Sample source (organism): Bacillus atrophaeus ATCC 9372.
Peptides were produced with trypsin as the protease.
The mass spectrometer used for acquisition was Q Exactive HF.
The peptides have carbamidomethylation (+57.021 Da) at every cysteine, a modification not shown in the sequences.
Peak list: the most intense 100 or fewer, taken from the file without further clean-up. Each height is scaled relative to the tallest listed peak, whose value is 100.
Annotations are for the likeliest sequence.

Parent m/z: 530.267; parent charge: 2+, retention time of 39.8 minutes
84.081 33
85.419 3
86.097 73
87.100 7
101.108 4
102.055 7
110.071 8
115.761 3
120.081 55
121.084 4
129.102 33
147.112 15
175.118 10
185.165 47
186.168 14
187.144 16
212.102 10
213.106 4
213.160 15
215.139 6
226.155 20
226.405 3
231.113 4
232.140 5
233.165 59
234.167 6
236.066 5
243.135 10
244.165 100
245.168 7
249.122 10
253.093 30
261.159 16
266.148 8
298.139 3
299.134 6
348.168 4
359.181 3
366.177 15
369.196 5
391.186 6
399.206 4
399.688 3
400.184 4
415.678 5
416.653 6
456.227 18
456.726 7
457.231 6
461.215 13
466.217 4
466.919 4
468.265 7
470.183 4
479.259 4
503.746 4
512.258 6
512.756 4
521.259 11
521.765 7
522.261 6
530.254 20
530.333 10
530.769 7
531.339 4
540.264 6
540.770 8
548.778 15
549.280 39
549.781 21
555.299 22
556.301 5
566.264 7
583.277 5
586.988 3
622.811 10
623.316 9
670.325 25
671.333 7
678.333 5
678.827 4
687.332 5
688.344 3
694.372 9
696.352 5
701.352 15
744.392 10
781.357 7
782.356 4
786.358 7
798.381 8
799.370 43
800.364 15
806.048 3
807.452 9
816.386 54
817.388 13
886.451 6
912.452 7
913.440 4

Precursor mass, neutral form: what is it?
(m/z − 1.00728) × 2 = 1058.519 Da.

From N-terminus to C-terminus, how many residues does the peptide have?
The peptide is 9 residues long.

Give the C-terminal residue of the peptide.
R = arginine.

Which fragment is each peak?
175.118: y1
399.206: y3
456.227: y4
555.299: y5
670.325: y6
799.370: y7
400.184: y7++
912.452: y8
261.159: b2
798.381: b7
399.688: b7++
781.357: y7-H2O
391.186: y7-H2O++
233.165: a2
521.259: p-H2O++
457.231: int LEDV
86.097: imm. L/I
102.055: imm. E
110.071: imm. H
120.081: imm. F
87.100: imm. L/I 13C
121.084: imm. F 13C
234.167: a2 13C
521.765: p-H2O++ 13C
556.301: y5 13C
671.333: y6 13C
782.356: y7-H2O 13C

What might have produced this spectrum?
FLEDVGHSR
Chance of being right: 0.99

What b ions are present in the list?
b2 and b7.